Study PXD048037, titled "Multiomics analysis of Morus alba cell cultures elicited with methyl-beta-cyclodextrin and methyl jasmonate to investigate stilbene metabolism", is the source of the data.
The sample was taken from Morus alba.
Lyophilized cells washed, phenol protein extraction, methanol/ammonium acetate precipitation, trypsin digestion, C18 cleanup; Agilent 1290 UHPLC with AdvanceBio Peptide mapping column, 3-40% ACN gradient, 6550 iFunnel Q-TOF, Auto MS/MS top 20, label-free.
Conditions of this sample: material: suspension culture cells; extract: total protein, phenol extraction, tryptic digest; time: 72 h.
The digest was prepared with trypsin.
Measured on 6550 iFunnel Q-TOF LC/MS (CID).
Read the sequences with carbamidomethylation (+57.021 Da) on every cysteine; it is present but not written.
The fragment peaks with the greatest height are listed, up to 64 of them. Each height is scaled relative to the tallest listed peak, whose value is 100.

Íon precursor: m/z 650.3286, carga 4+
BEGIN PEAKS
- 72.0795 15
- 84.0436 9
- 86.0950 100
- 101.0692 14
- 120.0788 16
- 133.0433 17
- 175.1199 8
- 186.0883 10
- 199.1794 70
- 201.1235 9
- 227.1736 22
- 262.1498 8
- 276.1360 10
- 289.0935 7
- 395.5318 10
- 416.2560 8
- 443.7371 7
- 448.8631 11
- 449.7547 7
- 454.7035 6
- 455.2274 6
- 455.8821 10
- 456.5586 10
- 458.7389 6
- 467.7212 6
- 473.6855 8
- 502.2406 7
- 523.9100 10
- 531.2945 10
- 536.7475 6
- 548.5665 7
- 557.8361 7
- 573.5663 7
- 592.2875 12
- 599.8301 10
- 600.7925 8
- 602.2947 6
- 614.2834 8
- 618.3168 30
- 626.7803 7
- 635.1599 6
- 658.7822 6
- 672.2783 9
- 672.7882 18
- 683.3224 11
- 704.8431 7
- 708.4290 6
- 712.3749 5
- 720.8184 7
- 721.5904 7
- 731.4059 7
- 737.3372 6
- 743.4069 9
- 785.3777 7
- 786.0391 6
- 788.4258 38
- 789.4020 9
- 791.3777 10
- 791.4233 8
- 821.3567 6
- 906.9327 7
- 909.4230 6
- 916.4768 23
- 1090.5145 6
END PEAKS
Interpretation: ILPADSEHSAIFQCIQGLSDGALR, probability 90%
Modifications: only the fixed ones
Molecular formula: C112H180N32O37S
Theoretical neutral mass: 2597.2908 Da
Precursor error: -2.1 ppm
Share of listed intensity explained: 56%
Cleavages seen: 10 of 23
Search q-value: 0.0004
Precursor neutral mass: 2597.285 Da
Peak labels:
| m/z | ion |
|---|---|
| 175.12 | y1 +R |
| 416.26 | y4 +GAL |
| 531.29 | y5 +D |
| 618.32 | y6 +S |
| 731.41 | y7 +L |
| 788.43 | y8 +G |
| 916.48 | y9 +Q |
| 458.74 | y9²⁺ |
| 789.40 | y14²⁺ |
| 791.38 | y22³⁺ |
| 227.17 | b2 +IL |
| 785.38 | b14²⁺ |
| 502.24 | b10-H2O²⁺ |
| 199.18 | a2 |
| 186.09 | internal-QG |
| 201.12 | internal-LS |
| 289.09 | internal-QC |
| 84.04 | imm E-H2O |
| 86.10 | imm L/I |
| 101.07 | imm Q |
| 120.08 | imm F |
| 133.04 | imm C(cam) |